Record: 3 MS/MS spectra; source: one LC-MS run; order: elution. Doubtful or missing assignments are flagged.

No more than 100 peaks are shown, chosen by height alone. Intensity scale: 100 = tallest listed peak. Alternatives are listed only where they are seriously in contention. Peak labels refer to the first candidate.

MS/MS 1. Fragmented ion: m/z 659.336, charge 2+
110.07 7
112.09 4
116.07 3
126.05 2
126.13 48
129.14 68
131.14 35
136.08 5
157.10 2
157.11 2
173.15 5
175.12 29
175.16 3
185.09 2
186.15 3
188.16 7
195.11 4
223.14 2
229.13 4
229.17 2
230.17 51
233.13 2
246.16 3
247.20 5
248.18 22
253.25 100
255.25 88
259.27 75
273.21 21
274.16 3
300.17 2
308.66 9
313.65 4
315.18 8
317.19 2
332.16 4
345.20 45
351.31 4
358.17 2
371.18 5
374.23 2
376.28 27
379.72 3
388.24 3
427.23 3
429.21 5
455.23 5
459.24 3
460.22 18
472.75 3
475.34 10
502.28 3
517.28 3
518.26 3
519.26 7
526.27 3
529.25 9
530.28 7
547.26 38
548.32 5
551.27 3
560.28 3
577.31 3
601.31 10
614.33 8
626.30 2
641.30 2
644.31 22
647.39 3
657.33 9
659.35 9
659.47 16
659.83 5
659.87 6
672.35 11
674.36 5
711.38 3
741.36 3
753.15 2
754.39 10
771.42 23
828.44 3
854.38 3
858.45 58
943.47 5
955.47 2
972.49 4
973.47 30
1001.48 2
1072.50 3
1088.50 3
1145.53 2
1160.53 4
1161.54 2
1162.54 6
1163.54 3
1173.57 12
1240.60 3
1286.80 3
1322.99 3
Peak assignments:
175.12: y(1) +R
246.16: y(2) +A
317.19: y(3) +A
577.31: y(5) +PY
674.36: y(6) +P
771.42: y(7) +P
858.45: y(8) +S
973.47: y(9) +D
345.20: b(1) +(tmt)-N(deam)
460.22: b(2) +D
547.26: b(3) +S
644.31: b(4) +P
741.36: b(5) +P
1001.48: b(7) +PY
1072.50: b(8) +A
157.11: y(1)-H2O
229.13: y(2)-NH3
300.17: y(3)-NH3
560.28: y(5)-NH3
657.33: y(6)-NH3
754.39: y(7)-NH3
955.47: y(9)-H2O
529.25: b(3)-H2O
626.30: b(4)-H2O
519.26: a(3)
332.16: int PYA
358.17: int PPY
429.21: int PPYA
455.23: int PPPY
526.27: int PPPYA
112.09: immonium R-NH3
136.08: immonium Y
230.17: whole tag
126.13: reporter ion
129.14: reporter ion
131.14: reporter ion
ID: (tmt)-N(deam)DSPPPYAAR
Confidence in the match: confident, 99%
Calculated mass: 1316.6564 Da | Bond coverage: 8 of 9 | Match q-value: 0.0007 | Residues whose order the peaks leave open: P6-Y7

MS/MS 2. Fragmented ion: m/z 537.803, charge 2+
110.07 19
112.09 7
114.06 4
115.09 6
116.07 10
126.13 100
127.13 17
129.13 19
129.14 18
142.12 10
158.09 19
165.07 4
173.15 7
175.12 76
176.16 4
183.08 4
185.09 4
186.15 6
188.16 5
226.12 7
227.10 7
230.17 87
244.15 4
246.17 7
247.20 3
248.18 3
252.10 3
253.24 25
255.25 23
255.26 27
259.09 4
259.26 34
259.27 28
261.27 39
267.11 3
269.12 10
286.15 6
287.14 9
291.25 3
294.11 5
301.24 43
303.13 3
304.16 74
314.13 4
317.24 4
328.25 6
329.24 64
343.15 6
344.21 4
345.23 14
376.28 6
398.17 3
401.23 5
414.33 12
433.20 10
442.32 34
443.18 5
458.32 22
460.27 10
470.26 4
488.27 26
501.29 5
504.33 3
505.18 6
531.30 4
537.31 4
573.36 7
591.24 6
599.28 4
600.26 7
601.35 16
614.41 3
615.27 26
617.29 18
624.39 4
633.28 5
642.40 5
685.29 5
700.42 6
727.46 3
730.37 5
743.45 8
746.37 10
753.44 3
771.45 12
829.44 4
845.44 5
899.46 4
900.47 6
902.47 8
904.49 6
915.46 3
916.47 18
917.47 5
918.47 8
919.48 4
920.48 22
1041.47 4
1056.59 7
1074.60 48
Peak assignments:
175.12: y(1) +R
304.16: y(2) +E
433.20: y(3) +E
633.28: y(5) +P(ox)S
746.37: y(6) +I
329.24: b(1) +(tmt)-V
442.32: b(2) +I
642.40: b(4) +P(ox)S
771.45: b(5) +E
158.09: y(1)-NH3
286.15: y(2)-H2O
287.14: y(2)-NH3
615.27: y(5)-H2O
624.39: b(4)-H2O
753.44: b(5)-H2O
301.24: a(1)
414.33: a(2)
614.41: a(4)
743.45: a(5)
1074.60: prec
112.09: immonium R-NH3
230.17: whole tag
126.13: reporter ion
127.13: reporter ion
129.13: reporter ion
129.14: reporter ion
ID: (tmt)-VIP(ox)SEER
Confidence in the match: unlikely, 35%
Runners-up: something unlisted (likely, 65%)

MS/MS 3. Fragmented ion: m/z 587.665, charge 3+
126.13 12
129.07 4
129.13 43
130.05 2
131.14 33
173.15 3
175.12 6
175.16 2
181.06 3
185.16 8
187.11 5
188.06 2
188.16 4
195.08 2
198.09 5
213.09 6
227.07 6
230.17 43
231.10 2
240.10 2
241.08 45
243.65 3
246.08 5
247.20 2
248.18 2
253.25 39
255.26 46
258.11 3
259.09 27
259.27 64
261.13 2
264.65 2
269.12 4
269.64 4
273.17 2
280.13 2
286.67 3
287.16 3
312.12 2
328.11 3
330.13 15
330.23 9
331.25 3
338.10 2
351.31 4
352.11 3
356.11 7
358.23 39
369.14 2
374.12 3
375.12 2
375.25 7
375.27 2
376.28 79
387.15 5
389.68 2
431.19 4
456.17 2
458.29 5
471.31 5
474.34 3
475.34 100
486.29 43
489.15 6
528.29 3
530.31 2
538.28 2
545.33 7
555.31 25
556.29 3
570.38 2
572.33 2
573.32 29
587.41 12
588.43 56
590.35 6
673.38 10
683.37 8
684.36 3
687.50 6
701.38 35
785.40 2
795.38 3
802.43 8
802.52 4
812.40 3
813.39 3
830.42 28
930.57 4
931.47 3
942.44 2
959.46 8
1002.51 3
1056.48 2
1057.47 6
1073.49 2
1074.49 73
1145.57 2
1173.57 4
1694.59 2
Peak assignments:
376.28: y(1) +K(tmt)
475.34: y(2) +V
687.50: y(4) +VI
802.52: y(5) +N(deam)
358.23: b(1) +(tmt)-Q
486.29: b(2) +Q
573.32: b(3) +S
701.38: b(4) +Q
830.42: b(5) +E
959.46: b(6) +E
1074.49: b(7) +N(deam)
555.31: b(3)-H2O
556.29: b(3)-NH3
683.37: b(4)-H2O
684.36: b(4)-NH3
812.40: b(5)-H2O
813.39: b(5)-NH3
942.44: b(6)-NH3
1056.48: b(7)-H2O
1057.47: b(7)-NH3
330.23: a(1)
458.29: a(2)
545.33: a(3)
673.38: a(4)
802.43: a(5)
931.47: a(6)
231.10: int EE-CO
240.10: int QE-H2O
241.08: int EE-H2O
258.11: int QE
259.09: int EE
356.11: int EEN(deam)-H2O
369.14: int QEE-H2O
374.12: int EEN(deam)
387.15: int QEE
230.17: whole tag
126.13: reporter ion
129.13: reporter ion
131.14: reporter ion
ID: (tmt)-QQSQEEN(deam)VIVK(tmt)
Confidence in the match: confident, 99%
Calculated mass: 1759.9722 Da | Bond coverage: 9 of 10 | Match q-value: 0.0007 | Residues whose order the peaks leave open: V8-I9

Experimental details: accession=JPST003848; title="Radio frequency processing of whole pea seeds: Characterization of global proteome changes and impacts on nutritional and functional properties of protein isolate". Sample origin: Lathyrus oleraceus subsp. oleraceus. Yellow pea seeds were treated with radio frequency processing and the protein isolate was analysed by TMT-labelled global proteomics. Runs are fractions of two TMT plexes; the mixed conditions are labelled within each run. Protease for the digest: trypsin. The measurements were made on Q Exactive.